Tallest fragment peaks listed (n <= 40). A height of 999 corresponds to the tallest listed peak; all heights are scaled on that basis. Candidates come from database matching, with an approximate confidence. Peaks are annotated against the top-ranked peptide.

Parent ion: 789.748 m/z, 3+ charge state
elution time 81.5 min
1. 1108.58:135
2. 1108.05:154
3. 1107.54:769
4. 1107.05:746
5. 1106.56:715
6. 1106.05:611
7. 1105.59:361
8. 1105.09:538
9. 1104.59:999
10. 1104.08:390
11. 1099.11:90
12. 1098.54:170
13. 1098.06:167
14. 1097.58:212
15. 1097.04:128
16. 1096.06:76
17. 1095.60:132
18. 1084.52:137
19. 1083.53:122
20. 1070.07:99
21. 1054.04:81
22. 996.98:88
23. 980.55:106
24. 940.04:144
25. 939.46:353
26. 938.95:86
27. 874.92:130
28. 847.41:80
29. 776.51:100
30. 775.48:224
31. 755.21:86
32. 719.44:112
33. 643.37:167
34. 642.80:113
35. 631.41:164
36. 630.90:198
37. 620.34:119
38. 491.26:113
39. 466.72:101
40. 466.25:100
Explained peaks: y7 775.48; y8²⁺ +R 466.25; y11²⁺ +LSE 630.90; y15²⁺ 874.92; y16²⁺ +E 939.46; y17²⁺ +D 996.98; b2 +(+304.21)-AD 491.26; b3 +E 620.34; b4 +V 719.44; b5 +Q 847.41; b7 +ME 1107.54; b16²⁺ 1054.04; b17²⁺ +S 1097.04; y7 isotope 776.51
Top hit: (+304.21)-ADEVQMELSERPLGVFSR - 0.99
Mods: a TMTpro tag on the N-terminus | Chemical formula: C96[13C]7H168N26[15N]2O33S | Calculated mass: 2366.2225 Da | Backbone bonds with an ion: 10 of 17 | Source protein: Putative heat shock protein (KY5_7554, A0A291QLZ7) | Organism: Streptomyces formicae | Observed mass: 2366.222 Da

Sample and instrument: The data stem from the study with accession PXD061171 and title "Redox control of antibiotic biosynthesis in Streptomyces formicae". Source organism: Streptomyces formicae. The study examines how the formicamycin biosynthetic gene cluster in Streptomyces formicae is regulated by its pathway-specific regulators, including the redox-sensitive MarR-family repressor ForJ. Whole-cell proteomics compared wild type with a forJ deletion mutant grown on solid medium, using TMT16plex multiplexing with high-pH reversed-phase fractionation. Experimental condition: material: whole-cell biomass; medium: SFM agar; time: 5 days growth. Protein digestion was performed with trypsin. Fragment spectra were generated by CID and measured on Orbitrap Eclipse. Expect fragment mass errors of up to 0.5 m/z.